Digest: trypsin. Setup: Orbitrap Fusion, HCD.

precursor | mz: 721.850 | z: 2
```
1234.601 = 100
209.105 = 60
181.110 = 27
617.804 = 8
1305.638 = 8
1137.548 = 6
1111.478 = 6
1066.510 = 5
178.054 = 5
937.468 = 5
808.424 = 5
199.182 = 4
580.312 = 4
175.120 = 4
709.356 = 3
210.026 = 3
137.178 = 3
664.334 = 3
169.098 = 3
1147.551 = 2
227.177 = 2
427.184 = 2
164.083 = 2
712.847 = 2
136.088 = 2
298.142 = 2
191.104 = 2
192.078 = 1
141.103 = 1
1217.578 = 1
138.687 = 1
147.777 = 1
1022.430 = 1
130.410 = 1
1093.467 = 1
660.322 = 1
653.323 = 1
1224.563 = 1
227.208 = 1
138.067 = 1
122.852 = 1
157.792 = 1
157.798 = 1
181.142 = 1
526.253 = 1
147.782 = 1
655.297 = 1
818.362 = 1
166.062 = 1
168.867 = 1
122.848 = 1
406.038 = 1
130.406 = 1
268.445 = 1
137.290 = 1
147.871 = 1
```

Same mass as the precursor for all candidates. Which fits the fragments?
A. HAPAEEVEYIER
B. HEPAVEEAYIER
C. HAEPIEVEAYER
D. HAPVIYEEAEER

A, peptide HAPAEEVEYIER.

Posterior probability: 0.99
Peak labels: 1234.601 is y10, 209.105 is b2, 181.110 is a2, 617.804 is y10++, 1305.638 is y11, 1137.548 is y9, 1066.510 is y8, 937.468 is y7, 808.424 is y6, 580.312 is y4, 175.120 is y1, 709.356 is y5, 169.098 is internal AP, 427.184 is internal PAEE, 712.847 is precursor-H2O++, 298.142 is internal PAE, 141.103 is internal AP-CO, 1217.578 is y10-NH3, 653.323 is y11++, 526.253 is internal PAEEV, 655.297 is internal PAEEVE